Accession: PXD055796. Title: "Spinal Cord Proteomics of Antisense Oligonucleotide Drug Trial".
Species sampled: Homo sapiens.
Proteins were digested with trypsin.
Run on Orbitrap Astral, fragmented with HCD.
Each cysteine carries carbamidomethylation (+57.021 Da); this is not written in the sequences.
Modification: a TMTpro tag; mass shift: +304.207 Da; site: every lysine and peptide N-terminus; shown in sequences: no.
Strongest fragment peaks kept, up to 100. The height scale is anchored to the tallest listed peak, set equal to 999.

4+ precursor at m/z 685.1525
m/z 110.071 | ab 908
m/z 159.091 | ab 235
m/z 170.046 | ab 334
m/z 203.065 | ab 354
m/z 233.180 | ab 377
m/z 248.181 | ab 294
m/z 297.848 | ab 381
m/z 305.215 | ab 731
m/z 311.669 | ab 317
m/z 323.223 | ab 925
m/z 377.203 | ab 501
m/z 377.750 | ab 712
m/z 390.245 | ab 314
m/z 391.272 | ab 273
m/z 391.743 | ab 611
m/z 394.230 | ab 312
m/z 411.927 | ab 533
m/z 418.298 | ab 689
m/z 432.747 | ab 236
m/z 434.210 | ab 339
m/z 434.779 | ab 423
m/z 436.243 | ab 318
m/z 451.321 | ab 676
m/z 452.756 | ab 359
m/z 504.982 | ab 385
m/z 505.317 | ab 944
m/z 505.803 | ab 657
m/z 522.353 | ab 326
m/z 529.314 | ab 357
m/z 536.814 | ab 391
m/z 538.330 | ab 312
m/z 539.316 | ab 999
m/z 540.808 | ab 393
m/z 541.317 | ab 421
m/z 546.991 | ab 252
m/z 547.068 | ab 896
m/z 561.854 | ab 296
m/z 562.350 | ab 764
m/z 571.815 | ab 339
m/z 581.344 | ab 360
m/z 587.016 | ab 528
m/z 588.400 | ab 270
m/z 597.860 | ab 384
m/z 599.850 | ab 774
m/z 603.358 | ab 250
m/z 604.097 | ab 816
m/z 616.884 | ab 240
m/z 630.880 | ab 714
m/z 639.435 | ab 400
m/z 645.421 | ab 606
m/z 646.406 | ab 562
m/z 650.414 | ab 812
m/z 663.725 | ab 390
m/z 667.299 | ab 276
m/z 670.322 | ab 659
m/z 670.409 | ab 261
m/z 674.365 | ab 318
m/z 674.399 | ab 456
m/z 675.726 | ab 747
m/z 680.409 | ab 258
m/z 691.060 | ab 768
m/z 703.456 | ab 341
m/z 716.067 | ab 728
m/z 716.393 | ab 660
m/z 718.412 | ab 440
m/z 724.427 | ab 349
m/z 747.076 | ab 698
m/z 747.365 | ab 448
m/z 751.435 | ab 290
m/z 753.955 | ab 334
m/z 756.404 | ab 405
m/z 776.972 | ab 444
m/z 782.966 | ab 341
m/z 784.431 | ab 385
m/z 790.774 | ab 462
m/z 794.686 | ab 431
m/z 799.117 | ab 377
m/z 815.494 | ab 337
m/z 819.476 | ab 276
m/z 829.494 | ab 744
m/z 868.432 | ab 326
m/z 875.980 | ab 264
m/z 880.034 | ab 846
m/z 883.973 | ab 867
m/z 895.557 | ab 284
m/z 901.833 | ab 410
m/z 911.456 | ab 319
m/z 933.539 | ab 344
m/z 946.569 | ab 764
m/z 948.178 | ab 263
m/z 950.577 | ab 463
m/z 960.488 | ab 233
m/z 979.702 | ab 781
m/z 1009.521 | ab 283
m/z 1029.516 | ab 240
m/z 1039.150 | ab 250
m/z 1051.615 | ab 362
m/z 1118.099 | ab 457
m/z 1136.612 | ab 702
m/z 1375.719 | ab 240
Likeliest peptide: ILGGHLDAKGSFPWQAK
Assignment confidence: very strong
Formula: C109[13C]21H204N26[15N]6O31
Mass error: -3.2 ppm
Bond coverage: 13 of 16
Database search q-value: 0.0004
Observed mass: 2736.581 Da
Stretches of unproven order: L2-G3, G10-S11, P13-W14
Peaks accounted for: 110.071 = H immonium; 159.091 = W immonium; 305.215 = intact tag; 391.743 = b5++; 418.298 = b1; 451.321 = y1; 505.317 = b9+++; 505.803 = b7++; 522.353 = y2; 540.808 = y6++; 541.317 = b8++; 588.400 = b3; 645.421 = b4; 650.414 = y3; 724.427 = int. KGSF; 776.972 = b10-H2O++; 819.476 = y4-NH3; 829.494 = b11++; 895.557 = b6; 933.539 = y5